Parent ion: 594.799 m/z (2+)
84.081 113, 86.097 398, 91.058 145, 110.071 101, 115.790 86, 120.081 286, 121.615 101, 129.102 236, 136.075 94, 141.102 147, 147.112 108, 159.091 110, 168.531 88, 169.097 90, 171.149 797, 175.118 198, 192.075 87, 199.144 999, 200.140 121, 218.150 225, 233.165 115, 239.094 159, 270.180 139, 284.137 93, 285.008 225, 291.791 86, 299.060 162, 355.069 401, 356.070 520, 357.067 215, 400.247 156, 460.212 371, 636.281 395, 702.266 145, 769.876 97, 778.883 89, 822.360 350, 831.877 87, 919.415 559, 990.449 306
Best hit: VVAPWSSEDAK (99%)
Molecular formula: C53H81N13O18
Monoisotopic mass: 1187.5823 Da
Cleavages seen: 6 of 10
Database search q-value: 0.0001
Protein match: Pyruvate dehydrogenase E1 component subunit beta (ASPBRDRAFT_119327, A0A1L9UUK3)
Organism: Aspergillus brasiliensis
Residues whose order the peaks leave open: S6-D9
Fragment ions: 84.081 imm K-NH3 | 129.102 y1-H2O | 141.102 int. AP-CO | 147.112 y1 | 159.091 imm W | 169.097 int. AP | 171.149 a2 | 199.144 b2 | 200.140 y2-H2O | 218.150 y2 | 270.180 b3 | 284.137 int. PW | 460.212 y8++ | 636.281 y6 | 702.266 int. PWSSED | 822.360 y7 | 919.415 y8 | 990.449 y9

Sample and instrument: Biological source: Aspergillus brasiliensis CBS 101740. The enzyme used for digestion was trypsin. The spectra were recorded on Q Exactive HF.